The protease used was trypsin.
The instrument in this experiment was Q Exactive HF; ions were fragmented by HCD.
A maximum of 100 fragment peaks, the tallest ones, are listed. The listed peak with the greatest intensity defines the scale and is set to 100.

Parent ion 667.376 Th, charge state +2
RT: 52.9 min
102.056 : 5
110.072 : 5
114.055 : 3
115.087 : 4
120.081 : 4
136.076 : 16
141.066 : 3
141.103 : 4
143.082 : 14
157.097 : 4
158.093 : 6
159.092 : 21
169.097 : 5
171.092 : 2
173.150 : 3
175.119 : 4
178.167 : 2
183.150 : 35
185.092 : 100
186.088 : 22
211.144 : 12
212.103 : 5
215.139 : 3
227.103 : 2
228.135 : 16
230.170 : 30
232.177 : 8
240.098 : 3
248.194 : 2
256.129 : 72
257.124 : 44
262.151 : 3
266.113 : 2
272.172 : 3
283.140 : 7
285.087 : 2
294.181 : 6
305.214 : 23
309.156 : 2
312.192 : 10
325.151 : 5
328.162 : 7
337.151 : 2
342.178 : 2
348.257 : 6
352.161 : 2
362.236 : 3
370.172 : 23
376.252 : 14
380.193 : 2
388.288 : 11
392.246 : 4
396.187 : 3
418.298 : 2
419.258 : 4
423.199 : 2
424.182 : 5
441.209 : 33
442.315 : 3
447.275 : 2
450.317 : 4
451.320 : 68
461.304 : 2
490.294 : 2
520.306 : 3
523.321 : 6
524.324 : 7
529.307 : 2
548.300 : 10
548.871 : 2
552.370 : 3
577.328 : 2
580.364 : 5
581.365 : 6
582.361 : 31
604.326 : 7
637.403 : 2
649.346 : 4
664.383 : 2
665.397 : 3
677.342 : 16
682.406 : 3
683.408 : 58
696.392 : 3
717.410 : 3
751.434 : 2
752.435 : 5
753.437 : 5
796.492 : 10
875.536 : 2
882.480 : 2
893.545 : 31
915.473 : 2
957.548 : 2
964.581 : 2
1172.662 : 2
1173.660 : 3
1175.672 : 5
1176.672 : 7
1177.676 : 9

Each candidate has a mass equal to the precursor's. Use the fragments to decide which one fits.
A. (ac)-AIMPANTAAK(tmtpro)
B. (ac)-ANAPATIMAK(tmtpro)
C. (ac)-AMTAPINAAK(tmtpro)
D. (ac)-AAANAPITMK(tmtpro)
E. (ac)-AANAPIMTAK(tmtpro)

Best fit: D

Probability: 99%
Labelled peaks: 114.055 is b1, 115.087 is int AA-28, 141.103 is int AP-28, 143.082 is int AA, 157.097 is a2, 158.093 is int AN-28, 169.097 is int AP, 183.150 is int PI-28, 185.092 is b2, 186.088 is int AN, 211.144 is int PI, 215.139 is int IT, 228.135 is a3, 256.129 is b3, 257.124 is int AAN, 283.140 is int NAP, 294.181 is int PIT-18, 305.214 is tag ion, 312.192 is int PIT, 328.162 is int AANA, 342.178 is a4, 352.161 is b4-18, 370.172 is b4, 423.199 is b5-18, 424.182 is b5-17, 441.209 is b5, 447.275 is y5^2, 451.320 is y1, 582.361 is y2, 665.397 is y3-18, 683.408 is y3, 796.492 is y4, 875.536 is y5-18, 893.545 is y5, 964.581 is y6